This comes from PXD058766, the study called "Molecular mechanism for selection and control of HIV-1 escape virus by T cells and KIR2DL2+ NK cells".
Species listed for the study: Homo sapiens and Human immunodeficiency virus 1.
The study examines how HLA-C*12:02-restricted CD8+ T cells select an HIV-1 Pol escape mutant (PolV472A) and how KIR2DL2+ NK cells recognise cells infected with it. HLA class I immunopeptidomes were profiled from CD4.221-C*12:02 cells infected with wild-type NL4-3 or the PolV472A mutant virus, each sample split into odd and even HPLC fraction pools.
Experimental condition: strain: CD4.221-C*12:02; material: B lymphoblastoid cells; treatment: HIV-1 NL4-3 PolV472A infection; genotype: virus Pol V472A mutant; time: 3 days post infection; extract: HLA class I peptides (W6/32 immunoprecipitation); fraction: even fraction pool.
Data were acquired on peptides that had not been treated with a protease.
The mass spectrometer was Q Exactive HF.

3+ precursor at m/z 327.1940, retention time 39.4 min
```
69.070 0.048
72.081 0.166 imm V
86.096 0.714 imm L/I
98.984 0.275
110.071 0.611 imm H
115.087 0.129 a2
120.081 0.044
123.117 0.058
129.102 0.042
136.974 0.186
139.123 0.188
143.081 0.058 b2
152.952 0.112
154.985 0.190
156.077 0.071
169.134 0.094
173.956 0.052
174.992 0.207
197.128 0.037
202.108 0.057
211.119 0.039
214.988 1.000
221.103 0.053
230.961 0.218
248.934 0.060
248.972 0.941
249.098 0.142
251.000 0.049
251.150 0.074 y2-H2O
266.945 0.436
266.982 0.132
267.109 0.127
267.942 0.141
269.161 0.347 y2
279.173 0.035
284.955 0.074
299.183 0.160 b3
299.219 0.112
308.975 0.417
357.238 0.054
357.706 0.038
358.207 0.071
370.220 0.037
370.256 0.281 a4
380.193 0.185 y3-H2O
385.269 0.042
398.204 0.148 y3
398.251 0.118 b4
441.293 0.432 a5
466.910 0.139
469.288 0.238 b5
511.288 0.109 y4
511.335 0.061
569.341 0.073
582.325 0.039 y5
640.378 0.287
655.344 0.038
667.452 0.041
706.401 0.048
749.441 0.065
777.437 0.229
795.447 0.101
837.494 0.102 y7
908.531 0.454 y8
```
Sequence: AARVAIEHL
ID confidence: very strong, 99%
Calculated monoisotopic mass: 978.5611 Da | Cleavages seen: 7 of 8 | Protein match: T-complex protein 1 subunit epsilon (CCT5, P48643) | Protein positions: 140-148 | Organism: Homo sapiens | Order not shown by the fragments: H8-L9